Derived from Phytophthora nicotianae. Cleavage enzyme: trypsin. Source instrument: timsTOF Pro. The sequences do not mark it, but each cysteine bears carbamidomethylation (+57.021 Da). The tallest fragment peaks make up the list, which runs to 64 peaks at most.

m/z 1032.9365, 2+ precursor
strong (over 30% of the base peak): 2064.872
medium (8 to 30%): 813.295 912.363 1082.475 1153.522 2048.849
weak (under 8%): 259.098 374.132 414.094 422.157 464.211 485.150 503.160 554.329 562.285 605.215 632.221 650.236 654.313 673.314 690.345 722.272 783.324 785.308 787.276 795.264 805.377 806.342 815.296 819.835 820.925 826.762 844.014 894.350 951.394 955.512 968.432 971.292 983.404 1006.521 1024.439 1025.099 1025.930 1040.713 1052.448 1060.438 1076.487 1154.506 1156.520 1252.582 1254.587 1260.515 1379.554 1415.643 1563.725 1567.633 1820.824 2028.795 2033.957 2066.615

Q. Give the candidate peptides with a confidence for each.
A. EDEEFYVANYDQVDSNK
How sure: high, 99%
Close rivals: none

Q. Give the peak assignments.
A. 562.29 = y5; 690.35 = y6 +Q; 805.38 = y7 +D; 968.43 = y8 +Y; 1082.48 = y9 +N; 1153.52 = y10 +A; 1252.58 = y11 +V; 1415.64 = y12 +Y; 1820.82 = y15 +EEF; 503.16 = b4; 650.24 = b5 +F; 813.30 = b6 +Y; 912.36 = b7 +V; 983.40 = b8 +A; 1260.52 = b10 +NY; 673.31 = y6-17; 951.39 = y8-17; 485.15 = b4-18; 632.22 = b5-18; 894.35 = b7-18; 1024.44 = precursor-17(2+); 2064.87 = precursor

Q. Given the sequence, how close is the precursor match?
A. Calculated m/z 1032.9371 implies an error of -0.6 ppm.

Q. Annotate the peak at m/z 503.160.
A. m/z 503.160: b4, the first 4 residues (EDEE), charge 1+.